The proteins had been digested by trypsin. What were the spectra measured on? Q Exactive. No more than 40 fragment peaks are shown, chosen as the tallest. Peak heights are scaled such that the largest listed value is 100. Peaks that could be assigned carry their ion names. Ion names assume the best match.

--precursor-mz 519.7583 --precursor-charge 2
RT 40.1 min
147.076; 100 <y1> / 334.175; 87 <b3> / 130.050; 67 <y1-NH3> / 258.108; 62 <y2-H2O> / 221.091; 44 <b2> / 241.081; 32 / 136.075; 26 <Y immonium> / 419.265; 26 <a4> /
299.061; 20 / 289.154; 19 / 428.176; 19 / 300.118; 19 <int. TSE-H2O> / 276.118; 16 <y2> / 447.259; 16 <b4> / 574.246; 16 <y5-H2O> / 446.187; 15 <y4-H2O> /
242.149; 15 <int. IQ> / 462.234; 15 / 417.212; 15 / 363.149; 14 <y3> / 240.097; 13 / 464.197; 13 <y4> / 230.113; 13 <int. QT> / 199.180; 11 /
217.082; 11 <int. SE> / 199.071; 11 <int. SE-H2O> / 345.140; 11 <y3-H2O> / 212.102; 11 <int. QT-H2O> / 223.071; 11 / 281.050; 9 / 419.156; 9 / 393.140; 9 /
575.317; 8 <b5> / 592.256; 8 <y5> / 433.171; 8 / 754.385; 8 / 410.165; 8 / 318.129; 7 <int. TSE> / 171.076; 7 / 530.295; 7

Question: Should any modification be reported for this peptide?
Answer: No.

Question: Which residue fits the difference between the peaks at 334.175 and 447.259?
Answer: The step is 113.084; leucine or isoleucine (L/I) has residue mass 113.084 and matches it.

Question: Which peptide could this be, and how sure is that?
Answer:
#1 YGLIQTSEQ [high, 99%]

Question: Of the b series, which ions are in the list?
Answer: b2, b3, b4 and b5.

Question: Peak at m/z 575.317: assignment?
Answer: The peak at m/z 575.317 belongs to b5, i.e. the first 5 residues (YGLIQ), charge 1+.

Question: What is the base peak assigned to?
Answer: The peak at m/z 147.076 is y1: the last residue (Q), charge 1+.

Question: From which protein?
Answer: Ribosome hibernation promotion factor (hpf, Q99VM3), residues 182 to 190.